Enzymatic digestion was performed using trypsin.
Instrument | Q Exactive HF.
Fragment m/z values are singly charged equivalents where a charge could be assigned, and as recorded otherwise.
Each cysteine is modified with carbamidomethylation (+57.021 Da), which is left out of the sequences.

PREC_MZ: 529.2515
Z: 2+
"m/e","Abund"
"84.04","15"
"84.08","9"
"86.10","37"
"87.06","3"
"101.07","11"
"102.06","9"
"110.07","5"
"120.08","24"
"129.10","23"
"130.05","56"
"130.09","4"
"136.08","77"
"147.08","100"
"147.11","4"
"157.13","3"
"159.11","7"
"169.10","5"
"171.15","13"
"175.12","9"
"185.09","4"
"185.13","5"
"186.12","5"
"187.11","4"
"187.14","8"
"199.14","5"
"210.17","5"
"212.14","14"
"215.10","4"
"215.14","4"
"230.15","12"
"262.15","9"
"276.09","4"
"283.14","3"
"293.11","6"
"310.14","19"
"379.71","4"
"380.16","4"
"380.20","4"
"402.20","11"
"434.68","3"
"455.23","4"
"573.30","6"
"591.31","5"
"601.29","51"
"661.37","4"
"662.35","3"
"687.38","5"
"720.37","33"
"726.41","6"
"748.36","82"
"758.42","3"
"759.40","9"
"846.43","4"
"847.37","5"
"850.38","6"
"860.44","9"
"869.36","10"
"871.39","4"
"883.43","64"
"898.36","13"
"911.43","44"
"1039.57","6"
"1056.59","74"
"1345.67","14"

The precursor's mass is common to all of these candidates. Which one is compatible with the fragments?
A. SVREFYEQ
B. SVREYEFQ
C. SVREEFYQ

(C)
b and y ions matched: 4 for A, 4 for B and 7 for C.

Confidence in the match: 98%
Peak identities:
- y1 +Q, 147.08
- y2 +Y, 310.14
- y6, 871.39
- b2 +SV, 187.11
- b5 +REE, 601.29
- b6 +F, 748.36
- b7 +Y, 911.43
- y1-NH3, 130.05
- y2-NH3, 293.11
- b2-H2O, 169.10
- b4-NH3, 455.23
- a2, 159.11
- a5, 573.30
- a6, 720.37
- a7, 883.43
- E-H2O immonium, 84.04
- Q immonium, 101.07
- E immonium, 102.06
- F immonium, 120.08
- Y immonium, 136.08